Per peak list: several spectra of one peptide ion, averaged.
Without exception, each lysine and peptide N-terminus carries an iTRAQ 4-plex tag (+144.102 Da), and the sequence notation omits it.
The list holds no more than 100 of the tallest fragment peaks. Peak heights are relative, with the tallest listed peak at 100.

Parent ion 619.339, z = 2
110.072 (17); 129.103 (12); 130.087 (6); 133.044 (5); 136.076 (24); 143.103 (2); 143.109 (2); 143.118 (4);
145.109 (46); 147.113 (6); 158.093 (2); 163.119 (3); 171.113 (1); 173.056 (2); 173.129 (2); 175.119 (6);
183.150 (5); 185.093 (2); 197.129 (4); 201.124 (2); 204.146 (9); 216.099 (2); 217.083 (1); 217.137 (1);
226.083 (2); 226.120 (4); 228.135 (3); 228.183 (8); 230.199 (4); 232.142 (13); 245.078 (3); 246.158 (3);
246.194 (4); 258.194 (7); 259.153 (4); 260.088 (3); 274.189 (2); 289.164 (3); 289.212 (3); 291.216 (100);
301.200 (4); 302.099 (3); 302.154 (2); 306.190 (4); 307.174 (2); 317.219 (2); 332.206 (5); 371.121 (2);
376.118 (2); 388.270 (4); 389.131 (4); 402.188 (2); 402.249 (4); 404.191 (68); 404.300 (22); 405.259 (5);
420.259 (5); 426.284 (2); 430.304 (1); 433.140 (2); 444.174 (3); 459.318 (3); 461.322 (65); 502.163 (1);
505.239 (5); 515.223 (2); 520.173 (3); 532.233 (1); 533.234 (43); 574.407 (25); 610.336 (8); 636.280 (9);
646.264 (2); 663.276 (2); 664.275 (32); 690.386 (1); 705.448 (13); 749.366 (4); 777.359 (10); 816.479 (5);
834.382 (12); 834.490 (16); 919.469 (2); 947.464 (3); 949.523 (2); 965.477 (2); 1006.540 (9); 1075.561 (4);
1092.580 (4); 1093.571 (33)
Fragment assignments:
291.216 → y1 +K
404.300 → y2 +L
461.322 → y3 +G
574.407 → y4 +I
705.448 → y5 +M
834.490 → y6 +E
949.523 → y7 +D
1006.540 → y8 +G
232.142 → b1 +S
289.164 → b2 +G
404.191 → b3 +D
533.234 → b4 +E
664.275 → b5 +M
777.359 → b6 +I
834.382 → b7 +G
947.464 → b8 +L
274.189 → y1-NH3
816.479 → y6-H2O
515.223 → b4-H2O
646.264 → b5-H2O
204.146 → a1
505.239 → a4
636.280 → a5
749.366 → a6
919.469 → a8
610.336 → precursor-H2O²⁺
143.118 → int IG-CO
171.113 → int IG
173.056 → int GD
217.083 → int DE-CO
245.078 → int DE
302.099 → int GDE
302.154 → int MIG
376.118 → int DEM
433.140 → int GDEM
145.109 → cleaved tag
Sequences that fit: {"SGDEMIGLK": 0.99}
PTMs: only the fixed ones; Monoisotopic mass: 1236.6628 Da; Order not fixed by the main ion series: none

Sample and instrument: Organism: Plasmodium falciparum. Precursors were fragmented using HCD.